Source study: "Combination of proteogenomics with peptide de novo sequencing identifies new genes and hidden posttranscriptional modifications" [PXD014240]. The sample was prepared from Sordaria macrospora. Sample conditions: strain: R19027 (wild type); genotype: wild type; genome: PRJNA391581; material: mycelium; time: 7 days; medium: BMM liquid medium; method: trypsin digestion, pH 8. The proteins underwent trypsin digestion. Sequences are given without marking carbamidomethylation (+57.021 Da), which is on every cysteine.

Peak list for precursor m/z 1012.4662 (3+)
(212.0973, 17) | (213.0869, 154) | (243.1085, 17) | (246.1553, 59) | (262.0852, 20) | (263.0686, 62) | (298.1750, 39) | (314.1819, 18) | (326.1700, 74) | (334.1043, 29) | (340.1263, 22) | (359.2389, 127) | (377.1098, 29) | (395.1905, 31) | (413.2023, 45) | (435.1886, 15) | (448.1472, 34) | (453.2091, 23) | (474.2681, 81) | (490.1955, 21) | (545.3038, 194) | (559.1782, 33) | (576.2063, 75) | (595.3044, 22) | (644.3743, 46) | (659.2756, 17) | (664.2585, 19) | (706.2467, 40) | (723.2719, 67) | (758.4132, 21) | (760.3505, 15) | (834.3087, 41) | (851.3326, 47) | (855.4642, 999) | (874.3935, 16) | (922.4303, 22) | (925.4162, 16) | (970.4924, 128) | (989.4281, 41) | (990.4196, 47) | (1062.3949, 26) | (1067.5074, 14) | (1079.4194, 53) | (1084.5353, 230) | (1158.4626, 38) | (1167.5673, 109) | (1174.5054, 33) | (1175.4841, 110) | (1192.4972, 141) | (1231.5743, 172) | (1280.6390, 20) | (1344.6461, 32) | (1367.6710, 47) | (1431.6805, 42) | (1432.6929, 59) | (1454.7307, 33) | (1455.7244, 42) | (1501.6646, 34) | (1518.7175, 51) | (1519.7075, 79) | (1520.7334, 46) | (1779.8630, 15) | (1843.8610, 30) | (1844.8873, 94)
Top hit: DM[Oxidation]ANQFQGGGGLPDISSLM[Oxidation]NDPNVADLAR
Probability: 0.99
Not ruled out: none
Modifications: oxidation on M2 and oxidation on M19
Error: +0.2 ppm
Intensity explained: 82%
Protein match: SGTA homodimerisation domain-containing protein (SMACR_03770, A0A8S8ZHQ7)
Protein positions: 357-385
Fragment assignments: 246.1553 = y2 | 359.2389 = y3 | 474.2681 = y4 | 545.3038 = y5 | 644.3743 = y6 | 758.4132 = y7 | 855.4642 = y8 | 970.4924 = y9 | 1084.5353 = y10 | 1231.5743 = y11 | 1344.6461 = y12 | 1431.6805 = y13 | 1518.7175 = y14 | 1843.8610 = y17 | 922.4303 = y17++ | 263.0686 = b2 | 334.1043 = b3 | 448.1472 = b4 | 576.2063 = b5 | 723.2719 = b6 | 851.3326 = b7 | 1079.4194 = b11 | 1192.4972 = b12 | 1067.5074 = y10-NH3 | 1167.5673 = y11-CH4SO | 559.1782 = b5-NH3 | 659.2756 = b6-CH4SO | 706.2467 = b6-NH3 | 834.3087 = b7-NH3 | 1062.3949 = b11-NH3 | 1174.5054 = b12-H2O | 1175.4841 = b12-NH3 | 213.0869 = int PD | 243.1085 = int NQ | 262.0852 = int M[Oxidation]N | 326.1700 = int LPD | 377.1098 = int M[Oxidation]ND | 413.2023 = int PDIS | 435.1886 = int SSLM[Oxidation] | 490.1955 = int LM[Oxidation]ND | 1432.6929 = y13 isotope